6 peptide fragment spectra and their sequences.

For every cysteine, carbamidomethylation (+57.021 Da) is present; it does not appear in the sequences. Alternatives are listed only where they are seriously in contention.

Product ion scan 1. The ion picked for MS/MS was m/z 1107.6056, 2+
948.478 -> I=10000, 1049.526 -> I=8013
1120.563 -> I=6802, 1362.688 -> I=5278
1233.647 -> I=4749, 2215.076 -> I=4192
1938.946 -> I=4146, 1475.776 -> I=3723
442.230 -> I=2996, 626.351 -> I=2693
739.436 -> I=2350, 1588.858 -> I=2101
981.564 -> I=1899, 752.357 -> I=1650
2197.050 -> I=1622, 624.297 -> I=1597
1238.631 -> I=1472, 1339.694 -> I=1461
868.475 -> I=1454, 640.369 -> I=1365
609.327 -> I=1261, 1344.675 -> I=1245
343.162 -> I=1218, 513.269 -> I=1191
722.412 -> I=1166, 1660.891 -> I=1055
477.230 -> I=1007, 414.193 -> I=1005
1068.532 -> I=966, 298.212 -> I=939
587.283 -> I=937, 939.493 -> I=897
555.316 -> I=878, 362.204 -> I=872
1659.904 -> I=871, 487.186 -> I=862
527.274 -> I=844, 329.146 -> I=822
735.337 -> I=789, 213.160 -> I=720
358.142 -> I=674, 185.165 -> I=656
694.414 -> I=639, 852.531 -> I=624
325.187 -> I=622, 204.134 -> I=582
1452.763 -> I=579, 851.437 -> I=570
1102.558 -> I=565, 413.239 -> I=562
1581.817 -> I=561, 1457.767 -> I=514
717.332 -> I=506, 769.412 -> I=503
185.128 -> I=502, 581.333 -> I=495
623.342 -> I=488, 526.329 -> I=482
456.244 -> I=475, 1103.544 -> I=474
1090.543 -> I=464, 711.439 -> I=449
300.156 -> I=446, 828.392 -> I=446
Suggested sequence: IVNDIALIELATPVQFDSAGK (99%)
Modified residues: none
Molecular formula: C100H164N24O32
Matched intensity: 71%
Identified fragments: y9 948.48, y10 1049.53, y11 1120.56, y13 1362.69, y12 1233.65, y14 1475.78, b4 442.23, b6 626.35, b7 739.44, y15 1588.86, b9 981.56, y7 752.36, y6 624.30, b6-NH3 609.33, y13-H2O 1344.68, internal NDI 343.16, b7-NH3 722.41, y5 477.23, internal IAL 298.21, internal PVQFD 587.28, b5 555.32, y4 362.20, y16 1659.90, internal VND 329.15, y7-NH3 735.34, b2 213.16, a2 185.17, internal PVQ 325.19, y2 204.13, y11-H2O 1102.56, internal DIAL 413.24, y14-H2O 1457.77, internal IA 185.13, y11-NH3 1103.54, a7 711.44, internal DIA 300.16

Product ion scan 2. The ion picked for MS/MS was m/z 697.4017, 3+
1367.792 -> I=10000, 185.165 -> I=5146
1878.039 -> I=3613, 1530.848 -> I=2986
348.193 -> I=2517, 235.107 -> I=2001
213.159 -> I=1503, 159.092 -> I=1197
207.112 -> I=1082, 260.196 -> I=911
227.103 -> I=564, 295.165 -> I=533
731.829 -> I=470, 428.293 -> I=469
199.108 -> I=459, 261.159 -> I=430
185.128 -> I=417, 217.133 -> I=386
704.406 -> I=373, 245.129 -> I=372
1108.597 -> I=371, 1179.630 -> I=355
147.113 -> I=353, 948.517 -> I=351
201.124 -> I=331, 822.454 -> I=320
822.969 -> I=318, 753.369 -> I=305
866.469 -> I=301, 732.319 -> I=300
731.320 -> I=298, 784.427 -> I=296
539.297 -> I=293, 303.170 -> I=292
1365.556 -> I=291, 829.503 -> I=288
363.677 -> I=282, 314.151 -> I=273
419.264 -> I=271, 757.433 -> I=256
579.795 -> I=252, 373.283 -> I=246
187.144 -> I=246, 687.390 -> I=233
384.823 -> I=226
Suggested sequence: LVSFLYPAQNKDLVEILK (90%)
Modified residues: none
Molecular formula: C99H160N22O27
Matched intensity: 74%
Identified fragments: y12 1367.79, a2 185.17, y16 1878.04, y13 1530.85, internal SFL 348.19, internal SF 235.11, b2 213.16, internal SF-CO 207.11, y2 260.20, internal FL 261.16, y1 147.11, internal PAQNK 539.30, y7 829.50, y3 373.28, y3^2+ 187.14

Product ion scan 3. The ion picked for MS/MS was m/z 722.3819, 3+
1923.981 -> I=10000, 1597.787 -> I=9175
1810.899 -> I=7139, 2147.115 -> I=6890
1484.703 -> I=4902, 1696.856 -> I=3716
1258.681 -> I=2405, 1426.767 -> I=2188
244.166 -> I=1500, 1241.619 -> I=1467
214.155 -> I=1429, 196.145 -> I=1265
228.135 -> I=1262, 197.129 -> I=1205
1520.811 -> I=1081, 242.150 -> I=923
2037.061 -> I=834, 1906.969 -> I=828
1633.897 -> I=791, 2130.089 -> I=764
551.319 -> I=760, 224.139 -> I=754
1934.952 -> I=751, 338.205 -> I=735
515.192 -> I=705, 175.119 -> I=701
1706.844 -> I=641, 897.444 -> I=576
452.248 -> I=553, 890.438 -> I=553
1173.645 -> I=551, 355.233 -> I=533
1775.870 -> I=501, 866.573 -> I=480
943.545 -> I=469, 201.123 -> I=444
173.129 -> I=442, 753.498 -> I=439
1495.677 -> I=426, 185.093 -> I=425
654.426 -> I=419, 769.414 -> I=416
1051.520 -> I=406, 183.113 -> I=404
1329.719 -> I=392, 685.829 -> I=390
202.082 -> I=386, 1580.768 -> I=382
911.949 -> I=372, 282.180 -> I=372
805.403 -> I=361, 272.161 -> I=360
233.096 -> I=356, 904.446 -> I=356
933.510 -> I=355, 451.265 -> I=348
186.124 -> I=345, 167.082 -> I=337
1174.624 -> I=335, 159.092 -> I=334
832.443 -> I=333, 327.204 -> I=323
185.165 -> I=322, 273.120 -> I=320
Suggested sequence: QLLNVINENFGTLAFCRR (99%)
Modified residues: only the fixed ones
Molecular formula: C95H153N29O27S
Matched intensity: 60%
Identified fragments: y16 1923.98, y13 1597.79, y15 1810.90, y12 1484.70, y14 1696.86, y10 1241.62, a2 214.16, internal LN 228.14, b2 242.15, y17 2037.06, y16-NH3 1906.97, b5-NH3 551.32, b2-H2O 224.14, b3-NH3 338.21, y1 175.12, y15-NH3^2+ 897.44, b4-NH3 452.25, b3 355.23, y11^2+ 685.83, y13-NH3 1580.77, internal GTL 272.16, b4-H2O 451.27, internal LNV 327.20

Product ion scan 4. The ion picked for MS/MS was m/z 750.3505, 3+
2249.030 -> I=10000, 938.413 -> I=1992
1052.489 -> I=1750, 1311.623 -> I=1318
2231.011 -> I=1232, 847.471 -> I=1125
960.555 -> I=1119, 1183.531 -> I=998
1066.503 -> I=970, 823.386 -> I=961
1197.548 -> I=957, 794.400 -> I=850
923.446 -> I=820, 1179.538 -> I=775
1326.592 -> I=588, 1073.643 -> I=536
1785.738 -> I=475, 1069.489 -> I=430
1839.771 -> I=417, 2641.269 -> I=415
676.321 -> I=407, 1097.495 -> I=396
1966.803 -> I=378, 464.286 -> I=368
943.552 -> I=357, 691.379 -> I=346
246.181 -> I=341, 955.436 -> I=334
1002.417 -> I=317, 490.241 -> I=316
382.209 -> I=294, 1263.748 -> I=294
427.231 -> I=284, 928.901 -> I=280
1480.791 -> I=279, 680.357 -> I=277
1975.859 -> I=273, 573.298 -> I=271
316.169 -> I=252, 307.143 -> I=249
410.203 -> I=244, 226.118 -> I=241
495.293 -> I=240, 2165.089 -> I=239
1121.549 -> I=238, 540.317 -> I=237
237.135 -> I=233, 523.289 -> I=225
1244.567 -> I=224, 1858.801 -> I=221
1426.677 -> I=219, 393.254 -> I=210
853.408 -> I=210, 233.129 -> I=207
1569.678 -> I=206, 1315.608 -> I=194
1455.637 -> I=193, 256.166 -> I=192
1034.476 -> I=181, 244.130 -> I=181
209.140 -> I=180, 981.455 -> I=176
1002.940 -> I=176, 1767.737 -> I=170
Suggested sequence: AFRDWFDKMEENSEAFVK (99%)
Modified residues: none
Molecular formula: C102H145N25O31S
Matched intensity: 67%
Identified fragments: prec 2249.03, b7 938.41, y9 1052.49, y11 1311.62, y10 1183.53, b8 1066.50, b6 823.39, b9 1197.55, y7 794.40, y8 923.45, b9-H2O 1179.54, b10 1326.59, b14 1785.74, b15-NH3 1839.77, b5 676.32, y4 464.29, y2 246.18, b4 490.24, b15^2+ 928.90, y6 680.36, y3 393.25, b12 1569.68, b11 1455.64, y9-H2O 1034.48, internal DK 244.13, b14-H2O 1767.74

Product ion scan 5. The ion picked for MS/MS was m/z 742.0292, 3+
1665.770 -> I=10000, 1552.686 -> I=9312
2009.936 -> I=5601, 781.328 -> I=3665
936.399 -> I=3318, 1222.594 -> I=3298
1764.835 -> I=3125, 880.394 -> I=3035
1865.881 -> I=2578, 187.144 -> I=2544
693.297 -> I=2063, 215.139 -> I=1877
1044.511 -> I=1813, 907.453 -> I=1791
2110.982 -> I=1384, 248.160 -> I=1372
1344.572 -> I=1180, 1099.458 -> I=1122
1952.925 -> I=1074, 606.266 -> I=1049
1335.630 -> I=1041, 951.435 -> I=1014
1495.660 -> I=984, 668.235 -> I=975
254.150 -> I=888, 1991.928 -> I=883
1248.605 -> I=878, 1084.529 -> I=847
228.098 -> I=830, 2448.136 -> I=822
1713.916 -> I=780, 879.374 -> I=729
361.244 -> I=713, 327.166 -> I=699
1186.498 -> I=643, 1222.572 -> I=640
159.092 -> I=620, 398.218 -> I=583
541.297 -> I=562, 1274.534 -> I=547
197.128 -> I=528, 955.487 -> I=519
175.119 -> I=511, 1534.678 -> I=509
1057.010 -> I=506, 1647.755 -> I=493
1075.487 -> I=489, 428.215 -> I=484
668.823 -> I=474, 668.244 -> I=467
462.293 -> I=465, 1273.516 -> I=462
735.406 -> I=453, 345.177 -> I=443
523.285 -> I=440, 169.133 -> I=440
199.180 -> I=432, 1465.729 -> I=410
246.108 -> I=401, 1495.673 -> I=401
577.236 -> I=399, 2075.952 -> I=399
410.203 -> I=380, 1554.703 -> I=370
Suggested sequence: LTGSTVLGCSGFHGDCLTLTK (99%)
Modified residues: only the fixed ones
Molecular formula: C94H154N26O32S2
Matched intensity: 59%
Identified fragments: y15 1665.77, y14 1552.69, y19 2009.94, y16 1764.84, y17 1865.88, a2 187.14, b2 215.14, y9 1044.51, y8 907.45, y20 2110.98, y2 248.16, y18 1952.93, y12 1335.63, b3-H2O 254.15, y19-H2O 1991.93, y11 1248.61, internal TGS-H2O 228.10, y3 361.24, b6-H2O 541.30, b2-H2O 197.13, y14-H2O 1534.68, y15-H2O 1647.76, y4 462.29, y6 735.41, internal GSTV 345.18, internal TGS 246.11, y13 1495.67

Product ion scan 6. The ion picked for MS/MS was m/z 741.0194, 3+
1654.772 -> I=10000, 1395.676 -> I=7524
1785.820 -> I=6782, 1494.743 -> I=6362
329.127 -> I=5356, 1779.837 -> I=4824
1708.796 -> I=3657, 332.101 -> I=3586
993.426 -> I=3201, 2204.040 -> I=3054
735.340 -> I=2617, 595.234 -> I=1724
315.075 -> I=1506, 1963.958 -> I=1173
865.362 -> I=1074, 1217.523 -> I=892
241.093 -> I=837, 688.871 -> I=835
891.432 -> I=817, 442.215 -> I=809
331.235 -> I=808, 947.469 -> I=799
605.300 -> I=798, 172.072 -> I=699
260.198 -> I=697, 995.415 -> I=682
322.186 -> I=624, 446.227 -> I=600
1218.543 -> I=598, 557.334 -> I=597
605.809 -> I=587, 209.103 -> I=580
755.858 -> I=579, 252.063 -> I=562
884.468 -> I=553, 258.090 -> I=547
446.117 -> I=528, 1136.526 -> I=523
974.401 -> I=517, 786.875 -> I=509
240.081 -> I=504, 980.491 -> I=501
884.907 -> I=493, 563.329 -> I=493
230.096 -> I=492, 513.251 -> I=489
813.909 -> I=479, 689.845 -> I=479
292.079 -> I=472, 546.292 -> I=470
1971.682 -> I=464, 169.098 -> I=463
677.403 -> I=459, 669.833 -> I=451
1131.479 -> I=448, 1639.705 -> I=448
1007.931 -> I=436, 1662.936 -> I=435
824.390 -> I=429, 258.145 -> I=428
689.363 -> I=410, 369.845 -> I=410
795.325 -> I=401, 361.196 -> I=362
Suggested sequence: CPAIAHIQISHGANGVCCQK (99%)
Modified residues: only the fixed ones
Molecular formula: C91H149N31O28S3
Matched intensity: 36%
Identified fragments: b3 329.13, y16 1779.84, y15 1708.80, y9 993.43, prec-NH3^3+ 735.34, y4 595.23, y18 1963.96, y7 865.36, y11 1217.52, b4 442.22, internal IAH 322.19, b8^2+ 446.23, b11-H2O^2+ 605.81, b15-NH3^2+ 755.86, b2 258.09, b2-H2O 240.08, b17-H2O^2+ 884.91, a2 230.10, b5 513.25, b16^2+ 813.91, b10^2+ 546.29, b13-H2O^2+ 669.83, y2-NH3 258.15

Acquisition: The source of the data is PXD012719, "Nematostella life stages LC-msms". Organism of origin: Nematostella vectensis. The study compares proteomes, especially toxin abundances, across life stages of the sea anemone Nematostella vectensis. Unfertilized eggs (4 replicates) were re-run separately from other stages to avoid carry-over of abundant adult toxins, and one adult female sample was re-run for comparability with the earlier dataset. Proteins were subjected to digestion with trypsin. Instrument of acquisition: Q Exactive. Fragments with a clear isotope pattern were recalculated as singly charged ions.